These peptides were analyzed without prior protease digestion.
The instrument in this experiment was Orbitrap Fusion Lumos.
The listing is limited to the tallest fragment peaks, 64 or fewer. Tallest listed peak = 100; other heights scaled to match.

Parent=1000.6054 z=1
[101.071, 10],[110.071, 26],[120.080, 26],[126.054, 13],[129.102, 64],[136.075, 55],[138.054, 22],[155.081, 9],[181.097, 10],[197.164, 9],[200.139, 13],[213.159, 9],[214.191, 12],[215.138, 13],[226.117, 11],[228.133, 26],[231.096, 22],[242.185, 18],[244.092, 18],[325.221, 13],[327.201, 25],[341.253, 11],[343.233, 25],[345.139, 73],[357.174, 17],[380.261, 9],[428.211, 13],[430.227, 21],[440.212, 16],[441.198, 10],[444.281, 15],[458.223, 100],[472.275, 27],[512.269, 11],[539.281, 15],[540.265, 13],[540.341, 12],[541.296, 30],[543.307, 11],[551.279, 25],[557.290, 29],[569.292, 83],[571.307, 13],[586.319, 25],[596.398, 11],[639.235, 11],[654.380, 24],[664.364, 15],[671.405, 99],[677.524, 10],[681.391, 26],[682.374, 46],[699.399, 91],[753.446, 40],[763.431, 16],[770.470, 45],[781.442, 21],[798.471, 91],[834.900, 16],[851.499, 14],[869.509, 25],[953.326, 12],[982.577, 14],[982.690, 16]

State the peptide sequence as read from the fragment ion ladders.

The 1+ precursor at m/z 1000.6054 corresponds to a neutral mass of 999.598 Da.

b series read N-terminus first; origin at a proton (1.007):
b2 242.185: +241.178 = a gap, perhaps K + L/I
b3 343.233: +101.048 = T
b4 472.275: +129.042 = E
b5 586.319: +114.044 = N
b6 699.399: +113.080 = L/I
b7 798.471: +99.072 = V
b8 869.509: +71.038 = A
Going from the last b ion to the whole peptide (MH+ minus water): 113.09 = L/I

Putting the steps together: <gap 241.178>TENLVAL. This is not a full sequence. I and L are not distinguished.

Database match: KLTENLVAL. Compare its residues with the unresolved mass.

241.178: KL, 241.179 by calculation
Total: 999.596 Da calculated, 999.598 Da from the precursor.

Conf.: secure
Assignments:
- 214.191: a2
- 242.185: b2
- 327.201: int NLV
- 343.233: b3
- 345.139: int TEN
- 357.174: int ENL
- 444.281: a4
- 458.223: int LTEN
- 472.275: b4
- 569.292: b5-NH3
- 586.319: b5
- 671.405: a6
- 681.391: b6-H2O
- 682.374: b6-NH3
- 699.399: b6
- 770.470: a7
- 781.442: b7-NH3
- 798.471: b7
- 851.499: b8-H2O
- 869.509: b8